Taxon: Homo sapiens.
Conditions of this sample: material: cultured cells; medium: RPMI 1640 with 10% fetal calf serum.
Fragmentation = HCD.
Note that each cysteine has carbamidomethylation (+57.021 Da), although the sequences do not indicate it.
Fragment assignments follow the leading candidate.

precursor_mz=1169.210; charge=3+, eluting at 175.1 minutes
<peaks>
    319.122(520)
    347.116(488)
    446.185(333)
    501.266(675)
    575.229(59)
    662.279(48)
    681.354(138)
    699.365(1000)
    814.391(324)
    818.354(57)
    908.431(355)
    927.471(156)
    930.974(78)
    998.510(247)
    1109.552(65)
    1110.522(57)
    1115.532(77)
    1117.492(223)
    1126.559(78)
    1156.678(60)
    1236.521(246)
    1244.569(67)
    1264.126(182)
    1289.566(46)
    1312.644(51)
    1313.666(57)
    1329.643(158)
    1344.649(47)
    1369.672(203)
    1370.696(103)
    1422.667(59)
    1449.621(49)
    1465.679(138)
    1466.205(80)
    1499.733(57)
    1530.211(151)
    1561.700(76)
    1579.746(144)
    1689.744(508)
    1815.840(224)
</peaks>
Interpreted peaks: y4 at 501.266 | y6 +PT at 699.365 | y7 +D at 814.391 | y8 +L at 927.471 | y9 +A at 998.510 | y10 +Q at 1126.559 | y11 +W at 1312.644 | y12 +G at 1369.672 | y16 at 1815.840 | y16^2 at 908.431 | y25^2 at 1465.679 | y26^2 +E at 1530.211 | y27^2 +V at 1579.746 | b2 +CW at 347.116 | b3 +V at 446.185 | b4 +E at 575.229 | b9 at 1236.521 | b12 +PDL at 1561.700 | b13 +Q at 1689.744 | b21^2 at 1289.566 | y6-18 at 681.354 | y10-17 at 1109.552 | a2 at 319.122
Suggested sequence: CWVESWMTRPDLQPGYEGWQALDPTPQEK isolated at M+1, probability 90%
Modified residues: only the fixed ones; Intensity explained: 81%; Bonds covered: 14 of 28; Protein's organism: Homo sapiens; Neutral mass: 3504.608 Da (M+1 peak)